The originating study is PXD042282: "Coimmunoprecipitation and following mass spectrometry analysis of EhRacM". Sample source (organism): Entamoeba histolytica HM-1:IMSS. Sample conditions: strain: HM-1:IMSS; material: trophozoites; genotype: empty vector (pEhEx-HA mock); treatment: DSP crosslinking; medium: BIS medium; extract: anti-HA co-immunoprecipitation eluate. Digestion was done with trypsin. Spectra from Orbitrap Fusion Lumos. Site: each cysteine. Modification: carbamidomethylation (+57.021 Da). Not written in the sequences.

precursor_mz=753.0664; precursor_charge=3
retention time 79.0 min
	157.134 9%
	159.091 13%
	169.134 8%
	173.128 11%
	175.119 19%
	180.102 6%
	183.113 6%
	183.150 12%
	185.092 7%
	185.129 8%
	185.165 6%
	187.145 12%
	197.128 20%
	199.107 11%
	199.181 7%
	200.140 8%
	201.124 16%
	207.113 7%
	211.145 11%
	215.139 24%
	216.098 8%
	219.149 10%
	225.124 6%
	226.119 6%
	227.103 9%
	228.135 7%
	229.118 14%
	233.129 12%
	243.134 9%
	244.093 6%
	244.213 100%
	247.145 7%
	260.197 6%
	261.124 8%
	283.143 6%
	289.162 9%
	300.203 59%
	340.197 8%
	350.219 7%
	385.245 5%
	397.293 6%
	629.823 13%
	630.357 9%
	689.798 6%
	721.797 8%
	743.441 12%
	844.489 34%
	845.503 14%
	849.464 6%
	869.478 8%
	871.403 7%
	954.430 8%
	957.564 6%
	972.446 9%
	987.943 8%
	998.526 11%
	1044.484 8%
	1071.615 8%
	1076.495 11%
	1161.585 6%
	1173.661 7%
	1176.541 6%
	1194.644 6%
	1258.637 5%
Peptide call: VIHYNDETITNITLNDLLR
Assignment confidence: 99%
Modified residues: none
Formula: C99H161N27O33
Calculated monoisotopic mass: 2256.1750 Da
Explained intensity: 16%
Cleavages seen: 8 of 18
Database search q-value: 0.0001
Species: Entamoeba histolytica
Identified fragments: 175.119 y1, 185.165 a2, 350.219 b3, 630.357 y5, 743.441 y6, 844.489 y7, 954.430 b8-H2O, 957.564 y8, 972.446 b8, 1071.615 y9